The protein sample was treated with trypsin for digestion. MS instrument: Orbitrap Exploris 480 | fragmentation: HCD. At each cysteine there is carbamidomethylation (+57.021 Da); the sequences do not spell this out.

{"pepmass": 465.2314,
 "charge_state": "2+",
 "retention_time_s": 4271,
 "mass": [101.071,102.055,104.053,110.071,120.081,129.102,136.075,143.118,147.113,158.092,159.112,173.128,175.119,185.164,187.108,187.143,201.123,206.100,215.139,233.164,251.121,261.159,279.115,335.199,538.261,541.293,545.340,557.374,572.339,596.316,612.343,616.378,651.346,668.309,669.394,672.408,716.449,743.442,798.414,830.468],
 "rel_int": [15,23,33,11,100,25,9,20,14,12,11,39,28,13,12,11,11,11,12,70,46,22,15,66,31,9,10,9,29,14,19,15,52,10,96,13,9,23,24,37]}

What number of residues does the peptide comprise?
7 residues in total.

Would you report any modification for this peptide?
No modifications to list.

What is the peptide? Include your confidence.
MFLYEAR, high, 99%

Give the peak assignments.
imm E 102.055 | imm M 104.053 | imm F 120.081 | imm Y 136.075 | y1-NH3 158.092 | y1 175.119 | a2 251.121 | b2 279.115 | y4 538.261 | y5 651.346 | y6 798.414

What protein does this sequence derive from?
Putative S-adenosyl-L-methionine (SAM)-MTase (RL0808, Q7WYS5, Rhizobium johnstonii), residues 126 to 132.

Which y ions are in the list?
y1, y4, y5 and y6.

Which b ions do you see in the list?
b2.

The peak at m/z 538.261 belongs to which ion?
At m/z 538.261: y4, corresponding to the last 4 residues (YEAR), charge 1+.